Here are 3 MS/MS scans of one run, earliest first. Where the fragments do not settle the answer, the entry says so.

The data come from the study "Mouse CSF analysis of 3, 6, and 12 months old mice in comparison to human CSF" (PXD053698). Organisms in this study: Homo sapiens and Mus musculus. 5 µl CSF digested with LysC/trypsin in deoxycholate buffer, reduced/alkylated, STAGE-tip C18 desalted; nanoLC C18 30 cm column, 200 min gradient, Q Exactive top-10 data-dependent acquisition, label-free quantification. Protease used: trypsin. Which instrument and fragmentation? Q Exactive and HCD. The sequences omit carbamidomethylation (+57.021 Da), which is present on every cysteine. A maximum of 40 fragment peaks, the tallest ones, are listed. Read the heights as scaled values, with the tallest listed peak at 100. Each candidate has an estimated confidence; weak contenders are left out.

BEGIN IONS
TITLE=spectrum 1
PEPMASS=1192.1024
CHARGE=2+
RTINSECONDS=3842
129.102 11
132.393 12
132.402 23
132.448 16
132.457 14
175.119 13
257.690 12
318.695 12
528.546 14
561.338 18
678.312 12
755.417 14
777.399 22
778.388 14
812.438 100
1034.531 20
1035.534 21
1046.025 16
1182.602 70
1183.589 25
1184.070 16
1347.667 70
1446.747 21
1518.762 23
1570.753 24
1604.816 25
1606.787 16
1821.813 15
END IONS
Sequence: unidentified

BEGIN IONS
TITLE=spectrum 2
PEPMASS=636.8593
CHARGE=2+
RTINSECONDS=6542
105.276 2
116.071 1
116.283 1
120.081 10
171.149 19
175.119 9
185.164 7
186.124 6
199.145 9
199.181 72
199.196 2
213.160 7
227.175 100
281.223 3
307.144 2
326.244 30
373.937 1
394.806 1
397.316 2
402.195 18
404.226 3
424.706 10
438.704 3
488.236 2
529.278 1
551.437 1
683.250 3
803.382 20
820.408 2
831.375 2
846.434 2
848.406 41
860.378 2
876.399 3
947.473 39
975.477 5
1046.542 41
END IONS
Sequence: none found

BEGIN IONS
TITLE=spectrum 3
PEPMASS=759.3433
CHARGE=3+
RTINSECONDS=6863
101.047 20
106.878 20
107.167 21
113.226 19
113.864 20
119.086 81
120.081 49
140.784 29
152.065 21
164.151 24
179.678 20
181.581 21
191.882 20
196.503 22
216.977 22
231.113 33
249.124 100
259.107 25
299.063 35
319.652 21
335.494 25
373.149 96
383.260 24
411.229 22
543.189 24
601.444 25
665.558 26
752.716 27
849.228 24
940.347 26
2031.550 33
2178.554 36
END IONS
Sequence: unidentified